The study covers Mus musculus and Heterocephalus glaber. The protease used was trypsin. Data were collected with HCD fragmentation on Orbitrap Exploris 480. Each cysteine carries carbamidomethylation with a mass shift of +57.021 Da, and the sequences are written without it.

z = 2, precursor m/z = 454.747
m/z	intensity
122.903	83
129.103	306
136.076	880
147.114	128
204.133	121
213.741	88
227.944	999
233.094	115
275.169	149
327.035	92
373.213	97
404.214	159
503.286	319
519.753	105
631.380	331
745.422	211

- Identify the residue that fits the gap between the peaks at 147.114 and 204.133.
  The residue mass of glycine (G) is 57.021, which matches the gap of 57.019.

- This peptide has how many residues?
  8 amino acid residues.

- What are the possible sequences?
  {"YNKVEAGK": "99%"}

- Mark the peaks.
  y1-H2O = 129.103; imm Y = 136.076; y1 = 147.114; y2 = 204.133; y3 = 275.169; y7^2 = 373.213; y4 = 404.214; y5 = 503.286; y6 = 631.380; y7 = 745.422

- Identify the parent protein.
  Hydroxymethylglutaryl-CoA synthase (HMGCS2, G5BV18, Heterocephalus glaber), residues 76 to 83.